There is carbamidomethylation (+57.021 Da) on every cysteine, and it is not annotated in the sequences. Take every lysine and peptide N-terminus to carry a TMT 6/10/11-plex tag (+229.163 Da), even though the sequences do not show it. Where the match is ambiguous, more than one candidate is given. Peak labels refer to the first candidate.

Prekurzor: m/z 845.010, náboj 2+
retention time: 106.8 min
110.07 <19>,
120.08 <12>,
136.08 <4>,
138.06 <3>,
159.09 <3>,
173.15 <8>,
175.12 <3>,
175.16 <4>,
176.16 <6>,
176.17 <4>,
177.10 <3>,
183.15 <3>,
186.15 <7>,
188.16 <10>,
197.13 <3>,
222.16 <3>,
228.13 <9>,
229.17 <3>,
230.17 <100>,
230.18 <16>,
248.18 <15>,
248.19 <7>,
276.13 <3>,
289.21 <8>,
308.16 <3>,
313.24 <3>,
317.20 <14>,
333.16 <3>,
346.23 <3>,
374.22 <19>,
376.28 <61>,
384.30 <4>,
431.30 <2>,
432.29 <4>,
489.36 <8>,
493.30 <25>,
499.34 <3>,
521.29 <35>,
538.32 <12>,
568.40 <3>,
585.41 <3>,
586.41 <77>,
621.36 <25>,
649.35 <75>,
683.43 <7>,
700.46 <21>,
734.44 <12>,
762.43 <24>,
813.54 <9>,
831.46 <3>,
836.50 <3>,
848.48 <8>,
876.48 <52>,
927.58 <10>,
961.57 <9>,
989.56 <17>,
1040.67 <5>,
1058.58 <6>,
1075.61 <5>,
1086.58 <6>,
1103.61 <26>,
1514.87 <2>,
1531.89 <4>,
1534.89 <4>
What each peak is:
ion	m/z
y1	376.28
y2	489.36
y3	586.41
y4	700.46
y5	813.54
y6	927.58
y7	1040.67
b1	317.20
b2	374.22
b3	521.29
b4	649.35
b5	762.43
b6	876.48
b7	989.56
b8	1103.61
y3-H2O	568.40
y4-NH3	683.43
b8-NH3	1086.58
a1	289.21
a2	346.23
a3	493.30
a4	621.36
a5	734.44
a6	848.48
a7	961.57
a8	1075.61
p-NH3²⁺	836.50
int. IN	228.13
int. FQ	276.13
int. GFQ	333.16
immonium F	120.08
cleaved tag	230.17
Match: SGFQINLNPLK
Estimated confidence: 0.99
Theoretical neutral mass: 1688.0027 Da; Intensity explained: 79%; Protein's organism: Homo sapiens; Cleavage: one end was not made by the enzyme

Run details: Source species: Homo sapiens. Sample details: run type: fraction series; material: cells; fraction: 8. Digestion protease: trypsin. Tandem mass spectra were obtained on Q Exactive HF by means of HCD fragmentation.